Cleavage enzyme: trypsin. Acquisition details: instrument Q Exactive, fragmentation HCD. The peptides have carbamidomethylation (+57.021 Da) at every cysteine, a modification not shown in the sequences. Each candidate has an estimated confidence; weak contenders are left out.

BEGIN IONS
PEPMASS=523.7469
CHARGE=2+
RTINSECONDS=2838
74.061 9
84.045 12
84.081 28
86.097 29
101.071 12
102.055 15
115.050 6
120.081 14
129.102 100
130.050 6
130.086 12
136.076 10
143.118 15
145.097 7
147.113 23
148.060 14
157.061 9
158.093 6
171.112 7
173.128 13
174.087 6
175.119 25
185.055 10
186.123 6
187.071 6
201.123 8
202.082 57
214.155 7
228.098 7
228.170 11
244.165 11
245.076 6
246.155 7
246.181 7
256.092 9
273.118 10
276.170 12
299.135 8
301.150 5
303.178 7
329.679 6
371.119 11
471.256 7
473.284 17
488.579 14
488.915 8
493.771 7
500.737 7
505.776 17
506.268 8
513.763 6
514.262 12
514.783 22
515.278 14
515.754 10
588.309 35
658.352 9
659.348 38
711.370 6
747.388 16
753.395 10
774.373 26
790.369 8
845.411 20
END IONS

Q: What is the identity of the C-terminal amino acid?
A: It is arginine (R).

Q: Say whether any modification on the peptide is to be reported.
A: Yes (deamidation on N6).

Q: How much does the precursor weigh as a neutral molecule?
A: The expression (m/z − 1.00728) × 2 evaluates to 1045.479 Da.

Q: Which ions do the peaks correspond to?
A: L/I immonium (86.097), y1-NH3 (158.093), a2 (174.087), y1 (175.119), b2-NH3 (185.055), b2 (202.082), y2 (246.155), b3-NH3 (256.092), b3 (273.118), y3 (303.178), b4-NH3 (371.119), y5 (473.284), y6 (588.309), y7 (659.348), y8 (774.373), y9 (845.411)

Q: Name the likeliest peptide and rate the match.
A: SNADAN(deam)GLGAR (99%)

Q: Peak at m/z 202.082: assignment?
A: Assignment for m/z 202.082: b2, i.e. the first 2 residues (SN), charge 1+.

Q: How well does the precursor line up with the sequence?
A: Taking 523.7467 as the calculated m/z, the error equals +0.4 ppm.

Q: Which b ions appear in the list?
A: b2 and b3.